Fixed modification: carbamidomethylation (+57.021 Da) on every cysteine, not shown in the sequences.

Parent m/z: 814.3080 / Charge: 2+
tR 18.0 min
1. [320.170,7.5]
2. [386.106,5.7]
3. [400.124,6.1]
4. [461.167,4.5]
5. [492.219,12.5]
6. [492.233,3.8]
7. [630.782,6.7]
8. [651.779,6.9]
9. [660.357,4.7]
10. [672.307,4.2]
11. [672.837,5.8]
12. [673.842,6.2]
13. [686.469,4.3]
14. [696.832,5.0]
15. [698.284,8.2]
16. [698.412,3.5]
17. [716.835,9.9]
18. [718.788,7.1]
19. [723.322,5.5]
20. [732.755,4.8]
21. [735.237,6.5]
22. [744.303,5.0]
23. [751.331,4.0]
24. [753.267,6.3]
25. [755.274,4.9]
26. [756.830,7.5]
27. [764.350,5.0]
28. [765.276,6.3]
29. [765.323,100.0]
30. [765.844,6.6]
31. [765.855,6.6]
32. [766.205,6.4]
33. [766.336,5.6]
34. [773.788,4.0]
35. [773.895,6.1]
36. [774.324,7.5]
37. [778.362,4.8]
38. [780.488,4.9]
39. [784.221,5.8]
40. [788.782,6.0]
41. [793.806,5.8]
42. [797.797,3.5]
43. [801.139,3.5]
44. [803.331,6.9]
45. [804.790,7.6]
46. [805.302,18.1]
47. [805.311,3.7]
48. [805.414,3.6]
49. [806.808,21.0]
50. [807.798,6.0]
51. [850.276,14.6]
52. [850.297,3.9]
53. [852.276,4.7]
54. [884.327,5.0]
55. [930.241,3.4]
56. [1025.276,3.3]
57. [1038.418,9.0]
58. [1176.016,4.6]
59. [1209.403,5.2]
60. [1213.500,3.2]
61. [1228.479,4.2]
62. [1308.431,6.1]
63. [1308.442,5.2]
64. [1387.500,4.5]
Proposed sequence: YRGDY(ph)DRFY(ph)GR
Probability: 90%
Monoisotopic mass: 1626.6018 Da
Error: -0.2 ppm
Explained intensity: 32%
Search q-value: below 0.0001
From protein: Heterogeneous nuclear ribonucleoprotein U-like protein 2 (HNRNPUL2, Q1KMD3)
Protein positions: 694-704
Protein's organism: Homo sapiens
Peak assignments:
b_2 320.170
b_4 492.219
parent-H3PO4^2+ 765.323
parent-H2O^2+ 805.302
b_6 850.276
y_9 1308.442

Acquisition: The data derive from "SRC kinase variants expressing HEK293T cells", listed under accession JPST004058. Sample species: Homo sapiens. The sample: strain: HEK293T; material: cell lysate; extract: TiO2 phosphopeptide enrichment. Proteolysis: trypsin.